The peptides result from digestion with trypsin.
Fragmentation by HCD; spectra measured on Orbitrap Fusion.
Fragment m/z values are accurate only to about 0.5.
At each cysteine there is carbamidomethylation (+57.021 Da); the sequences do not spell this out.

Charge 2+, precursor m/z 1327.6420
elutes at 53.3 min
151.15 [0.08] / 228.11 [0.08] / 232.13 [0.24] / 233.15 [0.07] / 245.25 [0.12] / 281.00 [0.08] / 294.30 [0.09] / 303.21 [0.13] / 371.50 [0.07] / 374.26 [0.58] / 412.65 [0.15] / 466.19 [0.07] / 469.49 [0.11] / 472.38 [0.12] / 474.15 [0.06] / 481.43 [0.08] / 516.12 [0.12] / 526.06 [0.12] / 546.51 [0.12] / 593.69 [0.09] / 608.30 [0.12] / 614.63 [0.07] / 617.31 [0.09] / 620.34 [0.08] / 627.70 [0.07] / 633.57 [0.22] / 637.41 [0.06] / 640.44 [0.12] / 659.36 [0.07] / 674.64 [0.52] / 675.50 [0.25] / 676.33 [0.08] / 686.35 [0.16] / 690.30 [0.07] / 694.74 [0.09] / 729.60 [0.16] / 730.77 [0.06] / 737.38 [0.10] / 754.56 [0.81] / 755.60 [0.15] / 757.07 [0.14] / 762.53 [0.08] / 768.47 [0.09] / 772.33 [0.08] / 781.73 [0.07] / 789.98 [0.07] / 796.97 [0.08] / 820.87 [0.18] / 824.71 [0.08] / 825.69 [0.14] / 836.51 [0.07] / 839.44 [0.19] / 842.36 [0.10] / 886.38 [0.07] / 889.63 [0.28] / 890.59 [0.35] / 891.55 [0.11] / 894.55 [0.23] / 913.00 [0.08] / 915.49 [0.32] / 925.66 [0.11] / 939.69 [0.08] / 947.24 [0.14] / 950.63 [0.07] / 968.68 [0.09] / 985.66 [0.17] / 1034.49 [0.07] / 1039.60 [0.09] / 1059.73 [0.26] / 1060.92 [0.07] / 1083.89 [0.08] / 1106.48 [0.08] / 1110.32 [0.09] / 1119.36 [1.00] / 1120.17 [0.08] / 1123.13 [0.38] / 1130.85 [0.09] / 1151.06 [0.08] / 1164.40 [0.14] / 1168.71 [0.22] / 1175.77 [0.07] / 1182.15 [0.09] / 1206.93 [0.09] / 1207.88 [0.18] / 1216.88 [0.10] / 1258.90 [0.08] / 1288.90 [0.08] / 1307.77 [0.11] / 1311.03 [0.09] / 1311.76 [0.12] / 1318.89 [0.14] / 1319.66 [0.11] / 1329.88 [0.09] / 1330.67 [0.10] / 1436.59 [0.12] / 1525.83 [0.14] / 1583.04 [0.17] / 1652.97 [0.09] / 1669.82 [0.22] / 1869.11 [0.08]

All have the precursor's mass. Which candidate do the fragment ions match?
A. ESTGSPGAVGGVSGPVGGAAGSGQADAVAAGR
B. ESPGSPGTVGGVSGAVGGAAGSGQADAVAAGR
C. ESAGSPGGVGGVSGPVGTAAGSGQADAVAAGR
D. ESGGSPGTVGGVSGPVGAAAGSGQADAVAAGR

Choose D, ESGGSPGTVGGVSGPVGAAAGSGQADAVAAGR.

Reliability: 0.99
Assignments: y2 (232.13) | y3 (303.21) | y4 (374.26) | y7 (659.36) | y10 (915.49) | y12 (1059.73) | y13 (1130.85) | y16 (1329.88) | y18 (1525.83) | y19 (1583.04) | y20 (1669.82) | y27++ (1119.36) | b9 (772.33) | b11 (886.38) | b21 (1652.97) | y16-H2O (1311.76) | b16-H2O (1307.77) | b9-H2O or y18-H2O++ (754.56) | b12 or y11-NH3 (985.66) | precursor-H2O++ (1318.89) | y12 13C (1060.92)